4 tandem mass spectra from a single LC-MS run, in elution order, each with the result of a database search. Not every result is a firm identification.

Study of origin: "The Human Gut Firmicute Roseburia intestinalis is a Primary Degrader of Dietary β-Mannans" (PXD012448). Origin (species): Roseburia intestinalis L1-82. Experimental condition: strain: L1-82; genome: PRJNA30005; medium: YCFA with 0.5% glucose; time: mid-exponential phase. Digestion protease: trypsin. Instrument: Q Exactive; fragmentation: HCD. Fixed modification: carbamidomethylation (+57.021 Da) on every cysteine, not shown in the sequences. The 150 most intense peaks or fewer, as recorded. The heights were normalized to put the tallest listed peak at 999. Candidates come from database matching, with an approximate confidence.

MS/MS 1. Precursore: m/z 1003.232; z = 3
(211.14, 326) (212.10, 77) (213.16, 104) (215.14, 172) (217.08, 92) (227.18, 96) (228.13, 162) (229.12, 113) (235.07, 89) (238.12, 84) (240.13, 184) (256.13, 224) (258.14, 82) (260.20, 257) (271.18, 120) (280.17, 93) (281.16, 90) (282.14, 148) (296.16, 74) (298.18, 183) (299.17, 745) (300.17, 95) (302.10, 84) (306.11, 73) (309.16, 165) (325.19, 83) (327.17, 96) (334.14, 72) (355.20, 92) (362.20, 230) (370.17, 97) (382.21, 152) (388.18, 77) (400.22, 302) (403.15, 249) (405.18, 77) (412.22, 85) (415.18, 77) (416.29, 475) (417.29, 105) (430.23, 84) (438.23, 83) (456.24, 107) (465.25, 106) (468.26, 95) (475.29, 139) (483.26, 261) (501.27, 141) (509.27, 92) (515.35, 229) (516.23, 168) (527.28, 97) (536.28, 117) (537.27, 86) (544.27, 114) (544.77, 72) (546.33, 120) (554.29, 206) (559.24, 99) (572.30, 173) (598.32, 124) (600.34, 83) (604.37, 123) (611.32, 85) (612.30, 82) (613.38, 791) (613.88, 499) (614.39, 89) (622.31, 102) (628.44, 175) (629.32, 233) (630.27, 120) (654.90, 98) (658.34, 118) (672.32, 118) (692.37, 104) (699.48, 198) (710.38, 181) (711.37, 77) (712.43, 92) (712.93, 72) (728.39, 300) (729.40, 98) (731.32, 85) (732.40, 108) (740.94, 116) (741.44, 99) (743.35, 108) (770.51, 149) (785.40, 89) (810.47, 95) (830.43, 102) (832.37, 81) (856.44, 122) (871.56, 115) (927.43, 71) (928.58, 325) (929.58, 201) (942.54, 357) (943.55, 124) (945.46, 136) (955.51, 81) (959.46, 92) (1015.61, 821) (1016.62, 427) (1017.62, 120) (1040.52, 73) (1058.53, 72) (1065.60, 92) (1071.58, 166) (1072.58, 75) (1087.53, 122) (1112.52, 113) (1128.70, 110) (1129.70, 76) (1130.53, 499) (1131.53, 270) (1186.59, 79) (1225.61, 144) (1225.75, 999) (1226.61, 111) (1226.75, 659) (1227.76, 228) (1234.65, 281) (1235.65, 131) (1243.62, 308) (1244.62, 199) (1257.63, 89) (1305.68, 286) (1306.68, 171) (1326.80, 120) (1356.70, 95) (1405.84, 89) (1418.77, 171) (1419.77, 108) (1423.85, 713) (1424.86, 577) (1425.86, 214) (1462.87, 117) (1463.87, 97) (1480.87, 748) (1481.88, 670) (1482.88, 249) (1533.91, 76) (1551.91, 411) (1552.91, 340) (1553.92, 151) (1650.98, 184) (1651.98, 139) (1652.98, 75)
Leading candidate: NALTTAGVTDADIIVAGPTPISGTAALVGVLK selected as M+1, almost certain, 99%
Modified residues: none
Molecular formula: C133H228N34O44
Calculated monoisotopic mass: 3005.6649 Da
Explained intensity: 76%
Stretches of unproven order: N1-L3, T9-D12, G29-V30, L31-K32
Ions assigned: 211.14 internal-PI, 213.16 internal-IV, 215.14 internal-LT, 217.08 internal-TD, 227.18 internal-II, 228.13 internal-AGV, 229.12 internal-DI, 238.12 internal-GPT-H2O, 240.13 internal-GVT-H2O, 256.13 internal-GPT, 258.14 internal-GVT, 260.20 y2, 271.18 a3, 280.17 internal-PIS-H2O, 281.16 b3-H2O, 282.14 b3-NH3, 296.16 internal-PTP, 298.18 internal-PIS, 299.17 b3, 300.17 b3 M+1, 302.10 internal-DAD, 325.19 internal-VAGP, 327.17 internal-AGPT, 355.20 internal-PISG, 382.21 b4-H2O, 400.22 b4, 403.15 internal-TDAD, 415.18 internal-DADI, 416.29 y4, 417.29 y4 M+1, 456.24 internal-PISGT, 483.26 b5-H2O, 501.27 b5, 515.35 y5, 527.28 internal-PISGTA, 554.29 b6-H2O, 572.30 b6, 604.37 y13-H2O²⁺, 611.32 b7-H2O, 612.30 b7-NH3, 613.38 y13²⁺, 613.88 y13²⁺ M+1, 614.39 y13²⁺ M+2, 628.44 y6, 629.32 b7, 654.90 y14-H2O²⁺, 699.48 y7, 710.38 b8-H2O, 711.37 b8-NH3, 712.43 y15²⁺, 712.93 y15²⁺ M+1, 728.39 b8, 729.40 b8 M+1, 740.94 y16²⁺, 741.44 y16²⁺ M+1, 770.51 y8, 871.56 y9, 927.43 b10-NH3, 928.58 y10, 929.58 y10 M+1, 1015.61 y11, 1016.62 y11 M+1, 1017.62 y11 M+2, 1112.52 b12-H2O, 1128.70 y12, 1129.70 y12 M+1, 1130.53 b12, 1131.53 b12 M+1, 1225.61 b13-H2O, 1225.75 y13, 1226.61 b13-H2O M+1, 1226.75 y13 M+1, 1227.76 y13 M+2, 1243.62 b13, 1244.62 b13 M+1, 1326.80 y14, 1356.70 b14, 1405.84 y15-H2O, 1423.85 y15, 1424.86 y15 M+1, 1425.86 y15 M+2, 1462.87 y16-H2O, 1463.87 y16-H2O M+1, 1480.87 y16, 1481.88 y16 M+1, 1482.88 y16 M+2, 1533.91 y17-H2O, 1551.91 y17, 1552.91 y17 M+1, 1553.92 y17 M+2, 1650.98 y18, 1651.98 y18 M+1, 1652.98 y18 M+2

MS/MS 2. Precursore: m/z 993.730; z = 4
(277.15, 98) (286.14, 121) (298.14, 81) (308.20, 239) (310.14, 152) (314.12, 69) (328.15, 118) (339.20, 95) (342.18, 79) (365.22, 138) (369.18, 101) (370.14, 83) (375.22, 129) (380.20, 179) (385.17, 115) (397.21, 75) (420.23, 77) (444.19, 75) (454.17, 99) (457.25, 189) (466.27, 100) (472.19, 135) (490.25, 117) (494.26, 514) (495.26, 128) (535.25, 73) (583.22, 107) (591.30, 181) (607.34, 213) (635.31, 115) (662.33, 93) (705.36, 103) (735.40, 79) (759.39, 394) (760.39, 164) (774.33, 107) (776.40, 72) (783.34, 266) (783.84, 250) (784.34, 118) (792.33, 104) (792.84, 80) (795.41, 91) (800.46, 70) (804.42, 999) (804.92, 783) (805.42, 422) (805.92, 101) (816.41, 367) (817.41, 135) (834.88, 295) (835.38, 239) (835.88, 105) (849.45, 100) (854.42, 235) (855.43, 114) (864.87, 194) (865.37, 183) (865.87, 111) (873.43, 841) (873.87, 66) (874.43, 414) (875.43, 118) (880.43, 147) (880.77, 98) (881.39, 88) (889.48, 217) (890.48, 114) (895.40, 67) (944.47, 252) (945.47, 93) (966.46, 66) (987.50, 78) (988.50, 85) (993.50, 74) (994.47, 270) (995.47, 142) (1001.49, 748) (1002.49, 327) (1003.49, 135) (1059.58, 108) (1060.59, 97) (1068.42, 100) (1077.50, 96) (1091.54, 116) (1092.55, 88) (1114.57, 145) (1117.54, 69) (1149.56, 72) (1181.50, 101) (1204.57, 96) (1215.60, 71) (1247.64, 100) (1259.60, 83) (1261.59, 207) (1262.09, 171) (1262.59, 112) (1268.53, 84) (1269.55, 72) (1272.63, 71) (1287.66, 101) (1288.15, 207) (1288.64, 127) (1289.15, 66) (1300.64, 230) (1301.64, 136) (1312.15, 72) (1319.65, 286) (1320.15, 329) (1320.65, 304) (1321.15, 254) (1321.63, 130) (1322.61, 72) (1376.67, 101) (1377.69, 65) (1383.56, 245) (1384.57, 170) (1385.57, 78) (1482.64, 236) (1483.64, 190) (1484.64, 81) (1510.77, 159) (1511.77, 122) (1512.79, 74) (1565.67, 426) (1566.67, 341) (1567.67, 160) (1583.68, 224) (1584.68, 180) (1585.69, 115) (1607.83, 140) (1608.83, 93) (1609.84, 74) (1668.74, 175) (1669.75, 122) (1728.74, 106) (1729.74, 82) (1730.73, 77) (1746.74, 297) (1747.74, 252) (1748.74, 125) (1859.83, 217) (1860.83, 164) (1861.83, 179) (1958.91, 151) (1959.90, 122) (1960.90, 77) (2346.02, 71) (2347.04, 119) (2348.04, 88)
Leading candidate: CLGGTECGIHISDVTYIVEGSNPPIGELGAGGPATDIDK selected as M+2, more likely than not, 80%; CLGGTECGIHISDVTYIVEGSN[+0.9840]PPIGELGAGGPATDIDK selected as M+1, less likely, 5%
The extra dalton could be deamidation or an isotope peak.
Ions assigned under the best match: 286.14 internal-VEG, 308.20 internal-PPI, 365.22 internal-PPIG, 375.22 y3, 380.20 y7²⁺, 385.17 internal-PATD, 397.21 internal-PIGE, 490.25 y4, 494.26 internal-PPIGE, 495.26 internal-PPIGE M+1, 591.30 y5, 607.34 internal-PPIGEL, 662.33 y6, 759.39 y7, 760.39 y7 M+1, 795.41 y17-H2O²⁺, 804.42 y17²⁺, 804.92 y17²⁺ M+1, 805.42 y17²⁺ M+2, 805.92 y17²⁺ M+3, 816.41 y8, 817.41 y8 M+1, 873.43 y9, 874.43 y9 M+1, 944.47 y10, 945.47 y10 M+1, 1001.49 y11, 1002.49 y11 M+1, 1003.49 y11 M+2, 1114.57 y12, 1300.64 y14, 1301.64 y14 M+1, 1510.77 y16, 1511.77 y16 M+1, 1607.83 y17, 1608.83 y17 M+1, 1609.84 y17 M+2, 2346.02 b22-NH3, 2347.04 b22-NH3 M+1, 2348.04 b22-NH3 M+2

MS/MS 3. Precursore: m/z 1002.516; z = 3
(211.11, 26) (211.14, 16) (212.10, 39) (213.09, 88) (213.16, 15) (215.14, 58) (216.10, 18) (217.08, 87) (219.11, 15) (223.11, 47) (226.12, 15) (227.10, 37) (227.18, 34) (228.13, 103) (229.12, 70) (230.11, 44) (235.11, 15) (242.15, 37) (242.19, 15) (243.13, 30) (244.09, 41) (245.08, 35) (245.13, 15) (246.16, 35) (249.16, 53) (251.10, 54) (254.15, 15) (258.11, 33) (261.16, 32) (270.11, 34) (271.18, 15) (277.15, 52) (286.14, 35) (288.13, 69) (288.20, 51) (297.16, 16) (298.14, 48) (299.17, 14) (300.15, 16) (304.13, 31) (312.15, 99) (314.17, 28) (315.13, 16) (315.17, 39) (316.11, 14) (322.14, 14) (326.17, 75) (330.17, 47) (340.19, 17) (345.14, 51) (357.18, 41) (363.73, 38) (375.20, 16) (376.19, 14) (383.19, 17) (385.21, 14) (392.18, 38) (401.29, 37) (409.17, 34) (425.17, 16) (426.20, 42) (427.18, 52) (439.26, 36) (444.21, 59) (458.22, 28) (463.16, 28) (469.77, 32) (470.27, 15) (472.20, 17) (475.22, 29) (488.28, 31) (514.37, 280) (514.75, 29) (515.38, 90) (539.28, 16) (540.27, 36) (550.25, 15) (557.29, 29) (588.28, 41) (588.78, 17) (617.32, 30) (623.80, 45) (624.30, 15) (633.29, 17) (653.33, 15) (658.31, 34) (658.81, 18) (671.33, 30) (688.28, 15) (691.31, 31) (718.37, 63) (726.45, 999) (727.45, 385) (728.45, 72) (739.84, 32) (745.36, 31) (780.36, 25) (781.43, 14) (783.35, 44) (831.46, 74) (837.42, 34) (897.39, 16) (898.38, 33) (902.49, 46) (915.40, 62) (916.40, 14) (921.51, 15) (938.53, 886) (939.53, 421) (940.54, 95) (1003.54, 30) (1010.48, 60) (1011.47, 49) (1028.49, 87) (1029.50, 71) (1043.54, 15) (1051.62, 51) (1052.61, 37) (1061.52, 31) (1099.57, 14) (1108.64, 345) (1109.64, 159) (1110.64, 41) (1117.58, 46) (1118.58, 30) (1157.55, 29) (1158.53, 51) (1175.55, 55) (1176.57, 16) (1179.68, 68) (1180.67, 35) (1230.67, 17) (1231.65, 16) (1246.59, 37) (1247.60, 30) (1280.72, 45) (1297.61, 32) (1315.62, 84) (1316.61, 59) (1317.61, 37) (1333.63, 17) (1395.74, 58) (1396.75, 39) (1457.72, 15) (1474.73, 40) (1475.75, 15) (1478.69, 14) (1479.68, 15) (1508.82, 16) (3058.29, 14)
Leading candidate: QVSELNEDLFASYLDTAGIPDPDLLIR selected as M+1, almost certain, 99%
Modified residues: none
Molecular formula: C134H210N32O46
Calculated monoisotopic mass: 3003.5077 Da
Explained intensity: 80%
Stretches of unproven order: Q1-V2, E7-D8, P20-D21, P22-D23, I26-R27
Ions assigned: 211.11 b2-NH3, 211.14 internal-IP, 212.10 internal-TAG-H2O, 213.09 internal-PD, 215.14 internal-EL-CO, 216.10 internal-NE-CO, 217.08 internal-SE, 219.11 internal-FA, 223.11 internal-SY-CO, 227.18 internal-LL, 228.13 b2, 229.12 internal-DL, 230.11 internal-TAG, 242.15 internal-AGI, 243.13 internal-EL, 244.09 internal-NE, 245.08 internal-ED, 249.16 internal-YL-CO, 251.10 internal-SY, 261.16 internal-LF, 271.18 y2-NH3, 277.15 internal-YL, 288.20 y2, 297.16 b3-H2O, 298.14 b3-NH3, 304.13 internal-ASY-H2O, 312.15 internal-SEL-H2O, 315.17 b3, 322.14 internal-ASY, 326.17 internal-IPD, 330.17 internal-SEL, 345.14 internal-DTAG, 357.18 internal-ELN, 363.73 y6²⁺, 376.19 internal-DLF, 383.19 internal-GIPD, 392.18 internal-YLD, 401.29 y3, 425.17 internal-PDPD, 426.20 b4-H2O, 427.18 b4-NH3, 439.26 internal-PDLL, 444.21 b4, 469.77 y8²⁺, 470.27 y8²⁺ M+1, 472.20 internal-LNED, 514.37 y4, 515.38 y4 M+1, 539.28 b5-H2O, 540.27 b5-NH3, 557.29 b5, 653.33 b6-H2O, 671.33 b6, 726.45 y6, 727.45 y6 M+1, 728.45 y6 M+2, 783.35 b7-NH3, 897.39 b8-H2O, 898.38 b8-NH3, 915.40 b8, 916.40 b8 M+1, 938.53 y8, 939.53 y8 M+1, 940.54 y8 M+2, 1010.48 b9-H2O, 1011.47 b9-NH3, 1028.49 b9, 1029.50 b9 M+1, 1051.62 y9, 1052.61 y9 M+1, 1108.64 y10, 1109.64 y10 M+1, 1110.64 y10 M+2, 1157.55 b10-H2O, 1158.53 b10-NH3, 1175.55 b10, 1176.57 b10 M+1, 1179.68 y11, 1180.67 y11 M+1, 1246.59 b11, 1247.60 b11 M+1, 1280.72 y12, 1315.62 b12-H2O, 1333.63 b12, 1395.74 y13, 1396.75 y13 M+1, 1508.82 y14

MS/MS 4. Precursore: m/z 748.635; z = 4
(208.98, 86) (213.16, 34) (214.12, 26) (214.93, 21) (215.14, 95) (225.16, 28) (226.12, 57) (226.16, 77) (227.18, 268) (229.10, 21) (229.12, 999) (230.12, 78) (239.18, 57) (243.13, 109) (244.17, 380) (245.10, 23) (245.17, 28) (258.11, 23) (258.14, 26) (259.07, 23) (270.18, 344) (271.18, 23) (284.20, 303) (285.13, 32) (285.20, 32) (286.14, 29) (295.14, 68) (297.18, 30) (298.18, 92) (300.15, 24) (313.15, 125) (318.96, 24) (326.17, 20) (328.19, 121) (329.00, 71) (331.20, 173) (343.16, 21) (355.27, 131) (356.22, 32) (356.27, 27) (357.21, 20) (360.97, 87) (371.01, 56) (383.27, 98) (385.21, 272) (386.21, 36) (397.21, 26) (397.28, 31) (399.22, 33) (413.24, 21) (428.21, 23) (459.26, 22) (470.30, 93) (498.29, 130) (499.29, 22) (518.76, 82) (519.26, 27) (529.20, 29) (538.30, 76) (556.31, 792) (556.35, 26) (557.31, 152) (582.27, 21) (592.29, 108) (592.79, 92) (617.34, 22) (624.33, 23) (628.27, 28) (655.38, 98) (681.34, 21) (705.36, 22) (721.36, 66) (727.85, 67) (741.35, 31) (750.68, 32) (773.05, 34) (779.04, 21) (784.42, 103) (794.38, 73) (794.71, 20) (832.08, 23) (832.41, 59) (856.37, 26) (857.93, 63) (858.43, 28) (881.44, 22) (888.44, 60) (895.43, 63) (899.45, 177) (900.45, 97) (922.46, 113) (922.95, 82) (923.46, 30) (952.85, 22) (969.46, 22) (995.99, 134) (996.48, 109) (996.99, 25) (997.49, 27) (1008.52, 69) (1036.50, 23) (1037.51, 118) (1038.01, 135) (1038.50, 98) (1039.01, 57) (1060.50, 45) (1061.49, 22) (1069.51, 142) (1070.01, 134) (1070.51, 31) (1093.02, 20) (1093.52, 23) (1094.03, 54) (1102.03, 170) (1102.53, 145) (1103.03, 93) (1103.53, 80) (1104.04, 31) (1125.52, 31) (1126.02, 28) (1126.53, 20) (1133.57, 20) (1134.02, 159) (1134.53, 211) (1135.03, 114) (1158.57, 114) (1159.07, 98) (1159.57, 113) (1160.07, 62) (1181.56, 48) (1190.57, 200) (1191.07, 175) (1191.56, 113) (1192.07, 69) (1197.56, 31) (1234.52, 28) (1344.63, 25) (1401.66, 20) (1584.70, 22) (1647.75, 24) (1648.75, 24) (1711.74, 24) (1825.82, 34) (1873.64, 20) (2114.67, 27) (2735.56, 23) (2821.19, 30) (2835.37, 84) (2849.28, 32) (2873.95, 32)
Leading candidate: DIVGLIIEM[+15.9949]FEFIRDFHDEVPGASPK selected as M+1, almost certain, 99%
Modified residues: oxidation on M9
Molecular formula: C137H208N32O41S
Calculated monoisotopic mass: 2989.4895 Da
Explained intensity: 77%
Stretches of unproven order: D1-I2, F10-E11, F12-I13, R14-D15, G22-A23, P25-K26
Ions assigned: 213.16 internal-IV, 215.14 internal-IE-CO, 226.12 internal-PGA, 226.16 y2-H2O, 227.18 internal-LI, 229.12 b2, 230.12 b2 M+1, 243.13 internal-IE, 244.17 y2, 245.17 y2 M+1, 270.18 internal-IVG, 271.18 internal-IVG M+1, 284.20 internal-GLI, 285.13 internal-FH, 285.20 internal-GLI M+1, 313.15 internal-PGAS, 326.17 internal-EVP, 328.19 b3, 331.20 y3, 356.22 internal-IIE, 357.21 a4, 383.27 internal-IVGL, 385.21 b4, 386.21 b4 M+1, 397.28 internal-GLII, 459.26 y5, 470.30 a5, 498.29 b5, 499.29 b5 M+1, 518.76 y10²⁺, 519.26 y10²⁺ M+1, 529.20 internal-FHDE, 538.30 y6-H2O, 556.31 y6, 557.31 y6 M+1, 592.29 y11²⁺, 592.79 y11²⁺ M+1, 655.38 y7, 727.85 y13²⁺, 784.42 y8, 857.93 y15²⁺, 858.43 y15²⁺ M+1, 881.44 y9-H2O, 888.44 y23³⁺, 899.45 y9, 900.45 y9 M+1, 995.99 y17²⁺, 996.48 y17²⁺ M+1, 996.99 y17²⁺ M+2, 997.49 y17²⁺ M+3, 1036.50 y10, 1037.51 y18-CH4SO²⁺, 1038.01 y18-CH4SO²⁺ M+1, 1038.50 y18-CH4SO²⁺ M+2, 1039.01 y18-CH4SO²⁺ M+3, 1060.50 y18-H2O²⁺, 1069.51 y18²⁺, 1070.01 y18²⁺ M+1, 1070.51 y18²⁺ M+2, 1102.03 y19-CH4SO²⁺, 1102.53 y19-CH4SO²⁺ M+1, 1103.03 y19-CH4SO²⁺ M+2, 1103.53 y19-CH4SO²⁺ M+3, 1134.02 y19²⁺, 1134.53 y19²⁺ M+1, 1135.03 y19²⁺ M+2, 1158.57 y20-CH4SO²⁺, 1159.07 y20-CH4SO²⁺ M+1, 1159.57 y20-CH4SO²⁺ M+2, 1160.07 y20-CH4SO²⁺ M+3, 1181.56 y20-H2O²⁺, 1190.57 y20²⁺, 1191.07 y20²⁺ M+1, 1191.56 y20²⁺ M+2, 1192.07 y20²⁺ M+3